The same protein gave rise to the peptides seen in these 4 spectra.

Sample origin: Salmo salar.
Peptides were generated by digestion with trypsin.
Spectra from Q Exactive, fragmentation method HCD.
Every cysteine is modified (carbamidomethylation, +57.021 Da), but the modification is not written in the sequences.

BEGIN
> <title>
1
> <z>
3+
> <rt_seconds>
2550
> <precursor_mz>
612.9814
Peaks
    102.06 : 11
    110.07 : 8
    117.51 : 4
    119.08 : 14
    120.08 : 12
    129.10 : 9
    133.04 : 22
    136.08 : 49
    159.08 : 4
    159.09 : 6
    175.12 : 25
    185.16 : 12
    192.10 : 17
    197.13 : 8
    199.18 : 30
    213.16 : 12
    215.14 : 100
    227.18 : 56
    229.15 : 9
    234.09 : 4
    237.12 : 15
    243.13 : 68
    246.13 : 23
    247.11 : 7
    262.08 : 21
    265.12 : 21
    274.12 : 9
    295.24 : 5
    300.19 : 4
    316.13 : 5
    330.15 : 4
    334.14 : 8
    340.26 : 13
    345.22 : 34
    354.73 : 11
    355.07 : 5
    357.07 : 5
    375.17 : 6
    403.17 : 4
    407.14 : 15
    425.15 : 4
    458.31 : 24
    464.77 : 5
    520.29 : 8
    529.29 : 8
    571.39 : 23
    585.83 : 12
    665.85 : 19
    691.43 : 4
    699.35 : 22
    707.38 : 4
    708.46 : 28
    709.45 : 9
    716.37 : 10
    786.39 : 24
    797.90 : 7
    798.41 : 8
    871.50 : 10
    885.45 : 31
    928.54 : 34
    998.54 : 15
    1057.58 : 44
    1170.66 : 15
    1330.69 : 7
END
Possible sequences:
1. IEYTCIEGYHLIGIR (prob. 0.99)
Matched peaks: y1 = 175.12 | y3 = 345.22 | y4 = 458.31 | y5 = 571.39 | y6 = 708.46 | y6 2+ = 354.73 | y7 = 871.50 | y8 = 928.54 | y8 2+ = 464.77 | y9 = 1057.58 | y9 2+ = 529.29 | y10 = 1170.66 | y10 2+ = 585.83 | y11 = 1330.69 | y11 2+ = 665.85 | y12 2+ = 716.37 | y13 2+ = 797.90 | b2 = 243.13 | y6-NH3 = 691.43 | y9-H2O 2+ = 520.29 | a2 = 215.14 | LI-CO internal = 199.18 | LI internal = 227.18 | TC-CO internal = 234.09 | YT-CO internal = 237.12 | CI-CO internal = 246.13 | YT-H2O internal = 247.11 | TC internal = 262.08 | YT internal = 265.12 | CI internal = 274.12 | TCI internal = 375.17 | CIE internal = 403.17 | YTC-H2O internal = 407.14 | YTC internal = 425.15 | E immonium = 102.06 | H immonium = 110.07 | C(cam) immonium = 133.04 | Y immonium = 136.08

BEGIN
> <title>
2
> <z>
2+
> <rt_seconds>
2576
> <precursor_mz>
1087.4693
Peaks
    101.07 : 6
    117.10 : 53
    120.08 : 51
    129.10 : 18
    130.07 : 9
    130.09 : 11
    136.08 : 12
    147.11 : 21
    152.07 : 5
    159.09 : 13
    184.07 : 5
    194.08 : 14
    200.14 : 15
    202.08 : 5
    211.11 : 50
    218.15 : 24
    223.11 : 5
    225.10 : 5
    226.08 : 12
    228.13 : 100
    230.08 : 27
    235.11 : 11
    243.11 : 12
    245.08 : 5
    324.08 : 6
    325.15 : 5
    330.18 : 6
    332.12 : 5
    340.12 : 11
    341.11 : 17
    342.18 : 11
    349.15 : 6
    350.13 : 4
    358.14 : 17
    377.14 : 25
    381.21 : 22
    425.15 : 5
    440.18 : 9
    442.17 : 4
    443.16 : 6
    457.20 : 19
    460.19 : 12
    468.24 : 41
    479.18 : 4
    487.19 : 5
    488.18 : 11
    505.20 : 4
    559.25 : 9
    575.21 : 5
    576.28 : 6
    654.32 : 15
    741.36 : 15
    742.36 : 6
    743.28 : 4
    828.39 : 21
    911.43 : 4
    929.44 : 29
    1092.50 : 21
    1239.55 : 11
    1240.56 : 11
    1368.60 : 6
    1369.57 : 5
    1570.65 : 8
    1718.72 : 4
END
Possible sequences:
1. VQNDFSDEFYTSSWSYAK (prob. 0.99)
Matched peaks: y1 = 147.11 | y2 = 218.15 | y3 = 381.21 | y4 = 468.24 | y5 = 654.32 | y6 = 741.36 | y7 = 828.39 | y8 = 929.44 | y9 = 1092.50 | y10 = 1239.55 | y11 = 1368.60 | b2 = 228.13 | b3 = 342.18 | b4 = 457.20 | y1-H2O = 129.10 | y1-NH3 = 130.09 | y8-H2O = 911.43 | b2-NH3 = 211.11 | b3-NH3 = 325.15 | b4-NH3 = 440.18 | a2 = 200.14 | ND-CO internal = 202.08 | ND internal = 230.08 | FS internal = 235.11 | QN internal = 243.11 | DE internal = 245.08 | DFS-H2O internal = 332.12 | DFS internal = 350.13 | QND internal = 358.14 | NDF internal = 377.14 | QNDF internal = 505.20 | Q immonium = 101.07 | F immonium = 120.08 | Y immonium = 136.08 | W immonium = 159.09 | y10 iso1 = 1240.56

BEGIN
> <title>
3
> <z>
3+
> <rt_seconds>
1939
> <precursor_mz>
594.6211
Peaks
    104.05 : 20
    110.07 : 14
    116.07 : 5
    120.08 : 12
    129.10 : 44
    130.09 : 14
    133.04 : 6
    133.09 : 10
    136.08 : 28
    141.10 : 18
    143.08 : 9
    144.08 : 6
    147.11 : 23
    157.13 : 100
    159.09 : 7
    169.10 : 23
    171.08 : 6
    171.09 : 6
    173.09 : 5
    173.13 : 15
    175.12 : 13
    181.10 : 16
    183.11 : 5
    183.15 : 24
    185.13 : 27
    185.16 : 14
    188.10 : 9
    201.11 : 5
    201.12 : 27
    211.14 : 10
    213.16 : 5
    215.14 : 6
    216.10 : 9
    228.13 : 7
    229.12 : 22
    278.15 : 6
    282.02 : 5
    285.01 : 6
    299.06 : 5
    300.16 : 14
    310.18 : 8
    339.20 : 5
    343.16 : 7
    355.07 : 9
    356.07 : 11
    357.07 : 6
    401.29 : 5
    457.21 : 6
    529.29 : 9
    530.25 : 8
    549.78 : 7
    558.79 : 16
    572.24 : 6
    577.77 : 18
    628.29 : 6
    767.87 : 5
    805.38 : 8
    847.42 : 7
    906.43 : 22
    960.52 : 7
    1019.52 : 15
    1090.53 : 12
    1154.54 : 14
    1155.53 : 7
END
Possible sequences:
1. ALDLNTPGKNWDM[+15.9949]YK (prob. 0.99)
Matched peaks: y1 = 147.11 | y2 = 310.18 | y3 = 457.21 | y4 = 572.24 | y9 = 1154.54 | y9 2+ = 577.77 | y10 2+ = 628.29 | b2 = 185.13 | b3 = 300.16 | y1-H2O = 129.10 | y1-NH3 = 130.09 | y9-CH4SO = 1090.53 | a2 = 157.13 | DLN internal = 343.16 | M immonium = 104.05 | Y immonium = 136.08 | W immonium = 159.09

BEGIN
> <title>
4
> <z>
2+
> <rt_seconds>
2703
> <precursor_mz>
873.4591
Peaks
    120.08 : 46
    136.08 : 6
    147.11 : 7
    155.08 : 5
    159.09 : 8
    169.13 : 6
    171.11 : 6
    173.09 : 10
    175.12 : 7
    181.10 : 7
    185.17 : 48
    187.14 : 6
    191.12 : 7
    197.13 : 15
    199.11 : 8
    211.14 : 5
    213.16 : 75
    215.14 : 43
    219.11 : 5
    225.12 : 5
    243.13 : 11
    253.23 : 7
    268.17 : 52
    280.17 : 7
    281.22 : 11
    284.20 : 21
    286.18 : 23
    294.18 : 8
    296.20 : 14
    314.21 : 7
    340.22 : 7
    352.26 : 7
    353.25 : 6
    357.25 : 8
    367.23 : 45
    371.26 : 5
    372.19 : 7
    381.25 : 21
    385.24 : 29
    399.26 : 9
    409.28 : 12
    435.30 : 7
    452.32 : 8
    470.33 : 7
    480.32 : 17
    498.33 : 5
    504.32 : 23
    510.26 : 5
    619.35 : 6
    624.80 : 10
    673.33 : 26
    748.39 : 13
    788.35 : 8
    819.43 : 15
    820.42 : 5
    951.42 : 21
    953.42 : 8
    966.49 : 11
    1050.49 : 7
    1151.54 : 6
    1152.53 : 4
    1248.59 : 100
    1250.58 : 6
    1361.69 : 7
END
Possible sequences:
1. VLATLPTVYDYATYR (prob. 0.99)
Matched peaks: y1 = 175.12 | y4 = 510.26 | y5 = 673.33 | y6 = 788.35 | y7 = 951.42 | y8 = 1050.49 | y9 = 1151.54 | y10 = 1248.59 | y10 2+ = 624.80 | y11 = 1361.69 | b2 = 213.16 | b3 = 284.20 | b4 = 385.24 | b5 = 498.33 | b4-H2O = 367.23 | b5-H2O = 480.32 | a2 = 185.17 | a4 = 357.25 | a5 = 470.33 | AT-H2O internal = 155.08 | PT-CO internal = 171.11 | AT internal = 173.09 | PT-H2O internal = 181.10 | TL-CO internal = 187.14 | TL-H2O internal = 197.13 | PT internal = 199.11 | LP internal = 211.14 | TL internal = 215.14 | LAT-H2O internal = 268.17 | LAT internal = 286.18 | LATL internal = 399.26 | Y immonium = 136.08

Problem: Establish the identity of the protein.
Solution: Complement component C7 (CO7, B5X0R1).

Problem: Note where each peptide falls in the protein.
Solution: VQNDFSDEFYTSSWSYAK (195-212), VLATLPTVYDYATYR (273-287), ALDLNTPGKNWDMYK (387-401), IEYTCIEGYHLIGIR (593-607).

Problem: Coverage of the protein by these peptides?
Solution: Covered: 63 of 845 residues = 7%.